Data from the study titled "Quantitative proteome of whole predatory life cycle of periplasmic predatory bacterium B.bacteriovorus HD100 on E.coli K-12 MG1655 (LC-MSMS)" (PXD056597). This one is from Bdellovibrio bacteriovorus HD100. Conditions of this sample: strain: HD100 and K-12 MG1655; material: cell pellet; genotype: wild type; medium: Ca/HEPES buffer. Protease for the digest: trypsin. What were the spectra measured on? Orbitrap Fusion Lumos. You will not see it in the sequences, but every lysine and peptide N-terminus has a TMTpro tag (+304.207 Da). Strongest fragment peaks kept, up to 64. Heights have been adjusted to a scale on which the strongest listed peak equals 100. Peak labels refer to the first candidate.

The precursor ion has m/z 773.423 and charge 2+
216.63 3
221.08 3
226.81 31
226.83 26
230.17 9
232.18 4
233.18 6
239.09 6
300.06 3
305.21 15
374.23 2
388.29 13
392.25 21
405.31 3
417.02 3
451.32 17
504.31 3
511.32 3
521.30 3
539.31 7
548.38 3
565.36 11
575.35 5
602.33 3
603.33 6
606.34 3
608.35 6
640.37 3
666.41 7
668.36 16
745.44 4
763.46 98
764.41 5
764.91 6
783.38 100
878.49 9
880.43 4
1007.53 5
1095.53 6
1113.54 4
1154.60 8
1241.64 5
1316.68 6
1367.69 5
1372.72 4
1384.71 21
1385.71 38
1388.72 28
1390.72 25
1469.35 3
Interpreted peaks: y1+ +K 451.32 | y2+ +N 565.36 | y3+ +T 666.41 | y4+ +P 763.46 | y5+ +D 878.49 | y6+ +E 1007.53 | y7+ +F 1154.60 | b1+ +S 392.25 | b2+ +F 539.31 | b3+ +E 668.36 | b4+ +D 783.38 | b5+ +P 880.43 | b7+ +TN 1095.53 | b2-H2O+ 521.30 | a2+ 511.32 | a3+ 640.37 | precursor-NH3++ 764.91 | whole tag 305.21
Peptide: SFEDPTNK
Match confidence: 99%
Close rivals: -
Modifications: only the fixed ones
Chemical formula: C56[13C]14H110N12[15N]4O22
Calculated monoisotopic mass: 1544.8332 Da
Protein: tRNA(Ile)-lysidine synthase (tilS, Q6MLS8)
Protein positions: 182-189
Order taken from the database: none